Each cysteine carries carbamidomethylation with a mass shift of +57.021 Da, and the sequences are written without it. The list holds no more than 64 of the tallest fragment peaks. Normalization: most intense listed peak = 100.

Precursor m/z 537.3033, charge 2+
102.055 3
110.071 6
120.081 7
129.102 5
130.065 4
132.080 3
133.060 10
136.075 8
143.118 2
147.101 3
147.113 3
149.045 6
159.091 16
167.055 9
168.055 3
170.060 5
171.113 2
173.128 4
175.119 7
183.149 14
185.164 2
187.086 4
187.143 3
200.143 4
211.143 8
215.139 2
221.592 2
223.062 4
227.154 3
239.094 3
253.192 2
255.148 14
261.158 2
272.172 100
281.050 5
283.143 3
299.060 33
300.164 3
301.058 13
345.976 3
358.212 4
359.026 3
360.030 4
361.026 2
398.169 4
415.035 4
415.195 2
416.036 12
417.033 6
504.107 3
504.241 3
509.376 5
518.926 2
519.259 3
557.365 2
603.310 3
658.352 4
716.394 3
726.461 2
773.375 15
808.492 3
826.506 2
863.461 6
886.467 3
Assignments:
147.11 y1 +K
504.24 y4 +DNQ
603.31 y5 +V
716.39 y6 +I
863.46 y7 +F
211.14 b2 +PL
358.21 b3 +F
129.10 y1-18
183.15 a2
120.08 F immonium
Peptide candidates:
* PLFIVDNQK (moderate, 75%)
* anything else (very weak, 25%)
Neutral mass: 1072.592 Da

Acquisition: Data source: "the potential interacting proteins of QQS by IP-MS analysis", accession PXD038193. Sampled organism(s): Arabidopsis thaliana. Sample conditions: material: anthers; time: flower stage 12-15; genotype: wild type; extract: anti-GFP immunoprecipitation. Peptides were generated by digestion with trypsin. Acquisition details: instrument LTQ, fragmentation HCD.